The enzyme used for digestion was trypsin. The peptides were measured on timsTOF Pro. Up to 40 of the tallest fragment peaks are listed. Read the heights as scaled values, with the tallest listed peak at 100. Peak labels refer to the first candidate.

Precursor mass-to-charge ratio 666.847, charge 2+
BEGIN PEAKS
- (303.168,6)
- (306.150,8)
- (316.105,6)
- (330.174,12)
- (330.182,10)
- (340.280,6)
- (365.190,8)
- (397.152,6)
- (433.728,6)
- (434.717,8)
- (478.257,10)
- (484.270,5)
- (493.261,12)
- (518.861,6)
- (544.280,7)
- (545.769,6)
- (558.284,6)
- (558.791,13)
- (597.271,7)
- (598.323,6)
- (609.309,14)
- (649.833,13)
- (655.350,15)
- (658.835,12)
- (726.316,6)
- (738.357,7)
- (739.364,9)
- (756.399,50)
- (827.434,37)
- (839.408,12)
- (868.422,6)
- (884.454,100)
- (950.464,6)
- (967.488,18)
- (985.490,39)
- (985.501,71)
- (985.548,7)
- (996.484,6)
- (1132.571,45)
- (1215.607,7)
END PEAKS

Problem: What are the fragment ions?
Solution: 330.182 -> b(3)-18 | 365.190 -> NHL internal | 433.728 -> y(9)-18^2 | 493.261 -> y(10)^2 | 598.323 -> y(5) | 655.350 -> y(6) | 739.364 -> y(7)-17 | 756.399 -> y(7) | 827.434 -> y(8) | 884.454 -> y(9) | 967.488 -> y(10)-18 | 985.501 -> y(10) | 1132.571 -> y(11) | 1215.607 -> y(12)-18

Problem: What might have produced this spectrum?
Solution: VTFTGATGSNHLK
Estimated confidence: 99%
Other possibilities: nothing close

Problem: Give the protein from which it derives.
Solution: Apolipoprotein B-100-like (pum2, A0A8C9X4X0, Sander lucioperca), residues 2428 to 2440.

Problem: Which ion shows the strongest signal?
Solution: m/z 884.454 = y(9); the last 9 residues (GATGSNHLK), charge 1+.

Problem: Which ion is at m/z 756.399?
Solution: m/z 756.399 is labelled y(7), which refers to the last 7 residues (TGSNHLK), charge 1+.

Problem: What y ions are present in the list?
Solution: y5, y6, y7, y8, y9, y10 and y11.